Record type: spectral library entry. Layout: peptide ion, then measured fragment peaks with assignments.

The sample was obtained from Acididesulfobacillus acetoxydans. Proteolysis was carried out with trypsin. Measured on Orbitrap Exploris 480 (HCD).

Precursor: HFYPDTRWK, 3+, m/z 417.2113
-----
mz=101.072 int=10
mz=102.055 int=12
mz=104.053 int=26
mz=110.072 int=26 Imm-H
mz=120.081 int=12 Imm-F
mz=129.066 int=8
mz=129.103 int=38 y1-H2O+
mz=130.087 int=10 y1-NH3+
mz=136.076 int=16 Imm-Y
mz=143.119 int=8
mz=147.113 int=20 y1+
mz=157.135 int=4
mz=159.078 int=4
mz=159.093 int=6 Imm-W
mz=171.114 int=9
mz=173.130 int=10
mz=175.120 int=17
mz=188.074 int=3
mz=191.120 int=3
mz=199.109 int=5
mz=213.090 int=5
mz=233.096 int=7
mz=243.110 int=8
mz=257.142 int=5 a2+
mz=261.092 int=3
mz=279.099 int=5
mz=280.103 int=5
mz=283.146 int=3
mz=285.137 int=8 b2+
mz=288.205 int=7
mz=295.675 int=13 y4++
mz=312.179 int=12
mz=319.157 int=3
mz=328.116 int=9
mz=336.178 int=4
mz=345.218 int=3
mz=358.683 int=4
mz=364.741 int=8
mz=367.691 int=100
mz=378.131 int=6
mz=384.896 int=5
mz=396.207 int=4
mz=401.717 int=4 y6++
mz=402.287 int=4
mz=407.265 int=6
mz=408.234 int=5
mz=415.148 int=4
mz=421.247 int=4
mz=430.190 int=6 b3-H2O+
mz=440.261 int=11
mz=441.265 int=22
mz=445.253 int=5
mz=447.190 int=4
mz=448.198 int=6 b3+
mz=453.278 int=4
mz=458.232 int=3
mz=458.309 int=21
mz=462.257 int=3
mz=471.276 int=3
mz=475.181 int=13
mz=482.240 int=4
mz=483.252 int=4 y7++
mz=485.774 int=7
mz=494.775 int=8
mz=495.775 int=13
mz=499.243 int=4
mz=522.296 int=8
mz=527.811 int=4
mz=531.329 int=6
mz=540.208 int=7
mz=545.344 int=7
mz=551.298 int=8
mz=554.350 int=7
mz=558.223 int=5
mz=560.289 int=8
mz=576.338 int=4
mz=588.278 int=5
mz=590.350 int=7 y4+
mz=591.354 int=14
mz=592.344 int=3
mz=601.299 int=4
mz=602.299 int=5
mz=603.303 int=6
mz=605.359 int=3
mz=617.328 int=5
mz=634.368 int=8
mz=637.322 int=35
mz=653.294 int=4
mz=670.387 int=4
mz=687.370 int=4 y5-H2O+
mz=688.367 int=12
mz=705.398 int=13
mz=720.322 int=4
mz=728.473 int=4
mz=729.475 int=5
mz=730.468 int=4
mz=731.433 int=13
mz=734.374 int=37
mz=748.318 int=4
mz=889.493 int=7
-----
How sure: fairly confident

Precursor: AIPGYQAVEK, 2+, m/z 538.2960
-----
mz=101.072 int=1 Imm-Q
mz=102.055 int=2 Imm-E
mz=104.054 int=2
mz=110.072 int=2
mz=120.082 int=2
mz=127.088 int=2 internal-PG-CO
mz=129.103 int=12 y1-H2O+
mz=130.087 int=3 y1-NH3+
mz=136.076 int=3 Imm-Y
mz=147.113 int=9 y1+
mz=155.082 int=6 internal-PG
mz=157.134 int=31 a2+
mz=173.129 int=1
mz=175.120 int=2
mz=185.130 int=7 b2+
mz=185.166 int=1
mz=189.071 int=1
mz=201.125 int=1
mz=207.113 int=6
mz=232.141 int=2
mz=240.136 int=2
mz=258.147 int=4 y2-H2O+
mz=276.158 int=5 y2+
mz=280.168 int=1
mz=290.151 int=2
mz=304.162 int=4
mz=318.145 int=3 internal-PGY
mz=375.135 int=2
mz=375.226 int=2 y3+
mz=401.184 int=1
mz=418.211 int=1
mz=420.191 int=2 internal-GYQA
mz=437.229 int=1 y8-H2O++
mz=437.724 int=2 y8-NH3++
mz=445.743 int=2
mz=446.234 int=100 y8++
mz=446.816 int=1
mz=460.252 int=2
mz=472.221 int=2
mz=472.763 int=2
mz=489.245 int=1
mz=500.220 int=2
mz=516.244 int=3
mz=517.243 int=10 internal-PGYQA
mz=519.255 int=1
mz=520.272 int=2
mz=556.308 int=1 y5-H2O+
mz=557.300 int=1 y5-NH3+
mz=574.324 int=4 y5+
mz=588.339 int=4
mz=616.311 int=8 internal-PGYQAV
mz=701.433 int=2
mz=706.344 int=2
mz=717.351 int=1
mz=731.387 int=1
mz=736.412 int=1
mz=737.387 int=11 y6+
mz=745.358 int=4
mz=763.368 int=2
mz=794.407 int=32 y7+
mz=816.428 int=2
mz=828.427 int=1
mz=840.424 int=1
mz=841.411 int=4
mz=873.452 int=1 y8-H2O+
mz=891.462 int=29 y8+
mz=944.516 int=1
-----
How sure: confident

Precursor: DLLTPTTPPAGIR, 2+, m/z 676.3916
-----
mz=101.072 int=9
mz=102.056 int=8
mz=104.054 int=44
mz=110.072 int=11
mz=120.081 int=10
mz=127.088 int=9
mz=129.103 int=35
mz=130.087 int=5
mz=136.077 int=13
mz=147.114 int=10
mz=155.082 int=4
mz=159.093 int=6
mz=171.114 int=8
mz=175.120 int=17 y1+
mz=185.167 int=4
mz=199.109 int=7
mz=201.071 int=10
mz=201.125 int=22 a2+
mz=203.124 int=5
mz=213.091 int=4
mz=215.140 int=16
mz=217.082 int=4
mz=223.157 int=6
mz=229.065 int=5
mz=229.120 int=38 b2+
mz=240.101 int=6
mz=243.138 int=5
mz=246.091 int=17
mz=251.153 int=5
mz=258.109 int=10
mz=282.147 int=6 internal-TPT-H2O
mz=300.157 int=4 internal-TPT
mz=305.689 int=4 y6++
mz=342.204 int=18 b3+
mz=347.206 int=5 y7-H2O++
mz=356.223 int=5
mz=365.186 int=4
mz=369.199 int=4
mz=371.194 int=6
mz=417.143 int=5
mz=443.252 int=16 b4+
mz=455.261 int=15 y9++
mz=456.237 int=10
mz=468.757 int=4
mz=474.189 int=4
mz=505.783 int=4 y10++
mz=542.303 int=21
mz=585.277 int=15
mz=587.311 int=4
mz=588.320 int=4
mz=593.345 int=5 y6-NH3+
mz=598.825 int=15
mz=610.370 int=33 y6+
mz=655.365 int=15
mz=660.340 int=5
mz=663.943 int=4
mz=667.374 int=5 precursor-H2O++
mz=667.863 int=6
mz=672.360 int=5
mz=694.377 int=4
mz=711.412 int=10 y7+
mz=713.373 int=15
mz=719.891 int=13
mz=738.464 int=10
mz=765.899 int=4
mz=775.413 int=14
mz=783.922 int=10
mz=784.422 int=12
mz=793.972 int=4
mz=807.414 int=4
mz=812.465 int=9 y8+
mz=823.450 int=4
mz=826.449 int=14
mz=829.008 int=5
mz=830.935 int=4
mz=837.503 int=11
mz=839.934 int=7
mz=848.448 int=10
mz=862.415 int=5
mz=863.405 int=5
mz=868.486 int=4
mz=873.030 int=7
mz=891.951 int=19
mz=909.520 int=100 y9+
mz=920.492 int=7
mz=921.506 int=8
mz=922.490 int=4
mz=940.469 int=7
mz=948.983 int=8
mz=949.473 int=7
mz=954.521 int=17
mz=1008.529 int=6
mz=1010.562 int=18 y10+
mz=1083.578 int=17
mz=1084.567 int=9
mz=1102.560 int=15
mz=1103.578 int=5
mz=1106.560 int=4
mz=1107.591 int=5
mz=1196.648 int=17
-----
How sure: fairly confident